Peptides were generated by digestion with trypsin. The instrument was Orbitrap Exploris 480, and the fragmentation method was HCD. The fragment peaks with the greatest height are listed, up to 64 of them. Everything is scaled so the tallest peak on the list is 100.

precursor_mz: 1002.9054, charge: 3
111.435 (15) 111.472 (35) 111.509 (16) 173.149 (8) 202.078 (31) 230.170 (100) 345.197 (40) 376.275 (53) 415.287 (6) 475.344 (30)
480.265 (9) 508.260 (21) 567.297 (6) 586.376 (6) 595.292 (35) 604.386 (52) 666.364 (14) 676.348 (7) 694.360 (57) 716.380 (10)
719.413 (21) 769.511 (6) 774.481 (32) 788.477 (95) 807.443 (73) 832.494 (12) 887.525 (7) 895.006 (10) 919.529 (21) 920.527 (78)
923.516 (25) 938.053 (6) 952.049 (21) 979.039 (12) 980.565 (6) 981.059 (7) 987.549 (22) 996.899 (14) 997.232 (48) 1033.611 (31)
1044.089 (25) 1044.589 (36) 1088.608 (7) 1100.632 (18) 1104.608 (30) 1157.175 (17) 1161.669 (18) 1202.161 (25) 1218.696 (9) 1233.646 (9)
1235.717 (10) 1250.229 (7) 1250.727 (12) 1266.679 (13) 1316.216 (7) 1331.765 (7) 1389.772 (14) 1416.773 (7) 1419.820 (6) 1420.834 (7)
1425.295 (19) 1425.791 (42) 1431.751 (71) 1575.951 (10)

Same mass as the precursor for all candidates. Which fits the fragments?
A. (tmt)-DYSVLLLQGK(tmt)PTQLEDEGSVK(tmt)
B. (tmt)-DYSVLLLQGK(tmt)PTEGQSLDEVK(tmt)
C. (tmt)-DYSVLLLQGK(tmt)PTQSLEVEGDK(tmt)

Answer B: (tmt)-DYSVLLLQGK(tmt)PTEGQSLDEVK(tmt).

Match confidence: 0.99
Marked peaks: y1+ = 376.275 | y2+ = 475.344 | y3+ = 604.386 | y4+ = 719.413 | y5+ = 832.494 | y6+ = 919.529 | y8+ = 1104.608 | y9+ = 1233.646 | y11+ = 1431.751 | y11++ = 716.380 | y12++ = 895.006 | y13++ = 923.516 | y14++ = 987.549 | y15++ = 1044.089 | y16++ = 1100.632 | y17++ = 1157.175 | y19++ = 1250.229 | y20++ = 1331.765 | b1+ = 345.197 | b2+ = 508.260 | b3+ = 595.292 | b4+ = 694.360 | b5+ = 807.443 | b6+ = 920.527 | b7+ = 1033.611 | b8+ = 1161.669 | b9+ = 1218.696 | b10+ = 1575.951 | b10++ = 788.477 | b12++ = 887.525 | b13++ = 952.049 | b14++ = 980.565 | b15++ = 1044.589 | b18++ = 1202.161 | b19++ = 1266.679 | b20++ = 1316.216 | y3-H2O+ = 586.376 | y14-NH3++ = 979.039 | b4-H2O+ = 676.348 | a2+ = 480.265 | a3+ = 567.297 | a4+ = 666.364 | precursor-H2O+++ = 996.899 | precursor-NH3+++ = 997.232 | internal GK(tmt) = 415.287 | whole tag = 230.170 | b14++ M+1 = 981.059 | y19++ M+1 = 1250.727